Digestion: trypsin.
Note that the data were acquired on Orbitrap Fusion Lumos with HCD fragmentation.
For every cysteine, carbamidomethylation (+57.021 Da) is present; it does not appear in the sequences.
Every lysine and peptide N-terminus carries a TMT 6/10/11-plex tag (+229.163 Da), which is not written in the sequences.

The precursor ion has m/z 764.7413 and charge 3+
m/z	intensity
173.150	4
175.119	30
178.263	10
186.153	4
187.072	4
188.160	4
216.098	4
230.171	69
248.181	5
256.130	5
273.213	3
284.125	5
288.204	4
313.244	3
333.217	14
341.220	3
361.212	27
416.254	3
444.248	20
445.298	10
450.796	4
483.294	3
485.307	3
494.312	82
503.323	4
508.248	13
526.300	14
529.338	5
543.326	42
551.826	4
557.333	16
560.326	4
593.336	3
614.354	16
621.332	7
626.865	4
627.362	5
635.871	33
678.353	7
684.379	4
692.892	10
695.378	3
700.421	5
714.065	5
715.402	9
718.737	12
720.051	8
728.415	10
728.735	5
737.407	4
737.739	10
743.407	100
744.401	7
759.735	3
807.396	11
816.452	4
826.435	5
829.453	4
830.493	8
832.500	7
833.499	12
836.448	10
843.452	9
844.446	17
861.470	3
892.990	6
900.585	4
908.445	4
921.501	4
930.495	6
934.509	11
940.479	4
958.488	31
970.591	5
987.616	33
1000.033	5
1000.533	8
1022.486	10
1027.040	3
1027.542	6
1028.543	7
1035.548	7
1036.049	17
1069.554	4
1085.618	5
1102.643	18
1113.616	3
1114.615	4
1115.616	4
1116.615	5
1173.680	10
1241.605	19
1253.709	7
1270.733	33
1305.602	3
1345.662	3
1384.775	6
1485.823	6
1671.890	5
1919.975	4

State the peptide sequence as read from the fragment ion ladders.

Since the precursor at m/z 764.7413 has charge 3+, its neutral mass is 2291.202 Da.

Stepping through the y ions from the C-terminus, beginning from water plus a proton (19.018):
y1 175.119: +156.101 = R
y2 288.204: +113.085 = L/I
y? 543.326: +255.122 = a gap, not read here
y? 900.585: +357.259 = K(+229.16)
y? 987.616: +87.031 = S
y? 1102.643: +115.027 = D
y? 1173.680: +71.037 = A
y? 1270.733: +97.053 = P
y? 1384.775: +114.042 = N
y? 1485.823: +101.048 = T
y? 1671.890: +186.067 = a gap, perhaps W, or A + D, or E + G
Intact peptide (MH+) less the final y ion: 620.32 = a gap, not read here

b-ion series, N-terminus onward, starting at 1.007 (a proton):
b1 361.212: +360.205 = M with the terminal +229.16
b2 508.248: +147.036 = M(+15.99)
b3 621.332: +113.084 = L/I
b4 678.353: +57.021 = G
b5 807.396: +129.043 = E
b6 908.445: +101.049 = T
b7 1022.486: +114.041 = N
b? 1305.602: +283.116 = a gap, perhaps P + W

Partial sequence: MM(+15.99)LGETNPADSK{255.122}LR. L = Leu or Ile.

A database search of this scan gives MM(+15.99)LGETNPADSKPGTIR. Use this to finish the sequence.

PGT accounts for the 255.122 gap (calc. 255.122).
Calculated mass 2291.202 Da; observed 2291.202 Da.

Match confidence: very high, 98%
Assigned peaks:
y1: 175.119
y2: 288.204
y5: 543.326
y6: 900.585
y6²⁺: 450.796
y7: 987.616
y7²⁺: 494.312
y8: 1102.643
y8²⁺: 551.826
y9: 1173.680
y10: 1270.733
y10²⁺: 635.871
y11: 1384.775
y11²⁺: 692.892
y12: 1485.823
y14: 1671.890
y14²⁺: 836.448
y15²⁺: 892.990
b1: 361.212
b2: 508.248
b3: 621.332
b4: 678.353
b5: 807.396
b6: 908.445
b7: 1022.486
b10: 1305.602
y5-NH3: 526.300
y7-NH3: 970.591
y7-H2O²⁺: 485.307
y8-NH3: 1085.618
y10-NH3: 1253.709
y10-H2O²⁺: 626.865
y10-NH3²⁺: 627.362
y11-NH3²⁺: 684.379
b2-CH4SO: 444.248
b3-CH4SO: 557.333
b4-CH4SO: 614.354
b6-CH4SO: 844.446
b7-CH4SO: 958.488
b10-CH4SO: 1241.605
a1: 333.217
a3: 593.336
p-CH4SO³⁺: 743.407
internal GE: 187.072
internal TN: 216.098
internal PGT: 256.130
internal PAD: 284.125
internal SK: 445.298
internal DSK: 560.326
internal PADSK: 728.415
intact tag: 230.171